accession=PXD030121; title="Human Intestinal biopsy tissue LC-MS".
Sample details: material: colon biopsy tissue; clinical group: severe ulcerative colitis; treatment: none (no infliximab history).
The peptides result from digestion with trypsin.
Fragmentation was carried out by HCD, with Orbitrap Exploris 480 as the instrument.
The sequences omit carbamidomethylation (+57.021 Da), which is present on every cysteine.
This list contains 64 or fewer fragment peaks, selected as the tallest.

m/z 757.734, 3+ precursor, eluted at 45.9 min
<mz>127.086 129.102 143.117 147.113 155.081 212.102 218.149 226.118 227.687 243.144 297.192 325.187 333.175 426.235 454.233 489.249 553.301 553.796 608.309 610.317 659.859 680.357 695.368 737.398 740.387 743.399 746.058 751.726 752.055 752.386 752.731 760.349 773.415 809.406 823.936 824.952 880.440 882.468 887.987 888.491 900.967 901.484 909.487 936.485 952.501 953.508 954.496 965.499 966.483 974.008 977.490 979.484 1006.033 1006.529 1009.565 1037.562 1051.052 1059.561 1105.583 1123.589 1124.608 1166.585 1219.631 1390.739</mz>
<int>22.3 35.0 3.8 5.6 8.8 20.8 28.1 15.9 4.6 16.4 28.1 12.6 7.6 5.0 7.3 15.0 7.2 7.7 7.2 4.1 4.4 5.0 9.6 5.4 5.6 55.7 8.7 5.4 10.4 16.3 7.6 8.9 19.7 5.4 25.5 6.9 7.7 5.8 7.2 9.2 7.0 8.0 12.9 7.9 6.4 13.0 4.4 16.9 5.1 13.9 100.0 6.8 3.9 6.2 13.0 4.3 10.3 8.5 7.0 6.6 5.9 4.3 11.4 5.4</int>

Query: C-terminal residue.
Lysine, K.

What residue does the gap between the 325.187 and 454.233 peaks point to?
The observed gap, 129.046, agrees with the residue mass of glutamate (E), 129.043.

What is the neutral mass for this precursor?
The calculation (m/z − 1.00728) × 3 returns 2270.180 Da.

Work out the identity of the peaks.
- 147.113: y1
- 218.149: y2
- 333.175: y3
- 680.357: y6
- 809.406: y7
- 880.440: y8
- 977.490: y9
- 489.249: y9++
- 1105.583: y10
- 553.301: y10++
- 1219.631: y11
- 610.317: y11++
- 659.859: y12++
- 695.368: y13++
- 773.415: y15++
- 823.936: y16++
- 909.487: y17++
- 974.008: y18++
- 155.081: b2
- 212.102: b3
- 325.187: b4
- 454.233: b5
- 882.468: b9
- 953.508: b10
- 129.102: y1-H2O
- 900.967: y17-NH3++
- 965.499: y18-NH3++
- 608.309: b6-NH3
- 936.485: b10-NH3
- 127.086: a2
- 297.192: a4
- 426.235: a5
- 751.726: precursor-H2O+++
- 752.055: precursor-NH3+++
- 243.144: internal NK
- 752.386: precursor-NH3+++ iso1

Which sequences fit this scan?
GPGLEK(+43.01)TGVAVNKPAEFTVDAK
Posterior probability: 0.90

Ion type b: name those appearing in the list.
b2, b3, b4, b5, b9 and b10.

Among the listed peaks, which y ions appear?
y1, y2, y3, y6, y7, y8, y9, y10, y11, y12, y13, y15, y16, y17 and y18.

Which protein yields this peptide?
Filamin-A (FLNA, P21333), residues 679 to 700.